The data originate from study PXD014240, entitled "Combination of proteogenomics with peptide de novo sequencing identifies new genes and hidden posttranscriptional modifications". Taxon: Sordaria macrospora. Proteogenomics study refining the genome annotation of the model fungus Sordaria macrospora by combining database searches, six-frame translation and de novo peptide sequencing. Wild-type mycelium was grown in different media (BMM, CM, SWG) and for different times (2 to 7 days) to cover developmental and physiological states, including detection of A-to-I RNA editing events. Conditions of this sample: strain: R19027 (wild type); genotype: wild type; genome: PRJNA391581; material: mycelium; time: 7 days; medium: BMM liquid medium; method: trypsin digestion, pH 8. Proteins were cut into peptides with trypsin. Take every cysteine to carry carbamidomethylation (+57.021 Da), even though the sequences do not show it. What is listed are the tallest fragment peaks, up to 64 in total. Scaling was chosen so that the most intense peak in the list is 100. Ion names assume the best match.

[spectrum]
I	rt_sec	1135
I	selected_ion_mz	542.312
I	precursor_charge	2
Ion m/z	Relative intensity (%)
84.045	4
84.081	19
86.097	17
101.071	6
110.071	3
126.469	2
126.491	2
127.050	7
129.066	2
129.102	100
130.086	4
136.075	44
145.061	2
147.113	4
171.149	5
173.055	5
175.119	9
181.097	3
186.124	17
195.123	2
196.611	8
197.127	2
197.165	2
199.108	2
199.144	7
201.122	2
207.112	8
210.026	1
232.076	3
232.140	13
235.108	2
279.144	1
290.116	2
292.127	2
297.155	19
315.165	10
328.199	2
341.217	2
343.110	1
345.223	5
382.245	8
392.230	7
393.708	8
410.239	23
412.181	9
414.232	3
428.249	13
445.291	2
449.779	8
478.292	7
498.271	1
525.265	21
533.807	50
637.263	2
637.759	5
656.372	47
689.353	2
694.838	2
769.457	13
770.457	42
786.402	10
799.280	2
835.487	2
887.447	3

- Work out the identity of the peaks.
  175.119 = y1 | 232.140 = y2 | 345.223 = y3 | 656.372 = y6 | 769.457 = y7 | 315.165 = b3 | 428.249 = b4 | 328.199 = y3-NH3 | 297.155 = b3-H2O | 410.239 = b4-H2O | 525.265 = b5-H2O | 414.232 = GKID internal | 84.045 = imm E-H2O | 84.081 = imm K-NH3 | 86.097 = imm L/I

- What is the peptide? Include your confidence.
    EGKIDPVIGR | almost certain

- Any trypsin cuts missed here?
  Yes, 1; the enzyme did not cut after K3.